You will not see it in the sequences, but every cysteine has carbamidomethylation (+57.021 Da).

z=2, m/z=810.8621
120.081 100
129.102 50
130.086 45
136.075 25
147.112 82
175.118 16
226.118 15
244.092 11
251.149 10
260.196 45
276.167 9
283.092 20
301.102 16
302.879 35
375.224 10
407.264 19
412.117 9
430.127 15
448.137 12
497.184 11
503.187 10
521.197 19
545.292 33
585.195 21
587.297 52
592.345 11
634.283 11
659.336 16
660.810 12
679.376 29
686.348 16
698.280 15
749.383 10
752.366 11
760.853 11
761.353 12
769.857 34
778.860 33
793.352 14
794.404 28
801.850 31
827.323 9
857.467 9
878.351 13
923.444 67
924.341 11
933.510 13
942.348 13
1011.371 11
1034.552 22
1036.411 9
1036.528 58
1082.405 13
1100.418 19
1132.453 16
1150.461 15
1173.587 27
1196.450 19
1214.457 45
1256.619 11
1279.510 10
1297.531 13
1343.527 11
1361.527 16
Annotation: {"y1+ +K": 147.112, "y2+ +I": 260.196, "y3+ +F": 407.264, "y5+ +AN": 592.345, "y6+ +S": 679.376, "y7+ +D": 794.404, "y8+ +E": 923.444, "y9+ +L": 1036.528, "y10+ +H": 1173.587, "y10++": 587.297, "y11++ +M(ox)": 660.810, "b2+ +(ac)-EE": 301.102, "b3+ +M(ox)": 448.137, "b4+ +H": 585.195, "b5+ +L": 698.280, "b6+ +E": 827.323, "b7+ +D": 942.348, "b9+ +SA": 1100.418, "b10+ +N": 1214.457, "b11+ +F": 1361.527, "y1-H2O+": 129.102, "y1-NH3+": 130.086, "y11-CH4SO+": 1256.619, "b2-H2O+": 283.092, "b3-H2O+": 430.127, "b4-CH4SO+": 521.197, "b5-CH4SO+": 634.283, "b7-CH4SO+": 878.351, "b7-H2O+": 924.341, "b8-H2O+": 1011.371, "b9-H2O+": 1082.405, "b10-CH4SO+": 1150.461, "b10-H2O+": 1196.450, "b11-CH4SO+": 1297.531, "b11-H2O+": 1343.527, "precursor-CH4SO++": 778.860, "precursor-H2O++": 801.850, "HL internal": 251.149, "imm. F": 120.081}
Best candidate: (ac)-EEM(ox)HLEDSANFIK
How sure: 35%

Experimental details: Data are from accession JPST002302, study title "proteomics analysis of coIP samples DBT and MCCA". Organism: Mus musculus. Conditions of this sample: genotype: wild type; treatment: anti-MCCA antibody pull-down. Peptides were generated by digestion with trypsin. Fragmentation by HCD; spectra measured on Q Exactive.